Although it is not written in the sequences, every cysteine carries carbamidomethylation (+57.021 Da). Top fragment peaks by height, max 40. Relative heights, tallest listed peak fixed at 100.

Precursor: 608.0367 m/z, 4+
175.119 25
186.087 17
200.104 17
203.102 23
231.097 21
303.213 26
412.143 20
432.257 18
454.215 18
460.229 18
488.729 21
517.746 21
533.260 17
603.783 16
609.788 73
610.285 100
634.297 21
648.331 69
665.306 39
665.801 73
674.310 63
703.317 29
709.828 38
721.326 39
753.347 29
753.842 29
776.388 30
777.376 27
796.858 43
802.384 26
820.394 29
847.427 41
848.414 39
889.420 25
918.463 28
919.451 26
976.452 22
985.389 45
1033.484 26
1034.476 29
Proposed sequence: QGNLHTSVSSAQGQDAAQ(deam)SEEKR [low]; alternatively QGNLHTSVSSAQ(deam)GQDAAQSEEKR [very low]; alternatively QGNLHTSVSSAQGQ(deam)DAAQSEEKR [very low]
Species: Homo sapiens
Peak annotations under the best match:
* 175.119 = y1
* 303.213 = y2
* 432.257 = y3
* 648.331 = y5
* 777.376 = y6
* 848.414 = y7
* 919.451 = y8
* 460.229 = y8++
* 1034.476 = y9
* 517.746 = y9++
* 610.285 = y11++
* 674.310 = y12++
* 709.828 = y13++
* 753.347 = y14++
* 796.858 = y15++
* 186.087 = b2
* 634.297 = b13++
* 665.306 = y12-H2O++
* 665.801 = y12-NH3++
* 721.326 = b7-NH3
* 820.394 = b8-NH3
* 454.215 = b9-NH3++
* 533.260 = b11-NH3++
* 603.783 = precursor-NH3++++
* 200.104 = int. AQ
* 753.842 = y14++ isotope

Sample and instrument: The material is from Homo sapiens. Fragmentation | HCD.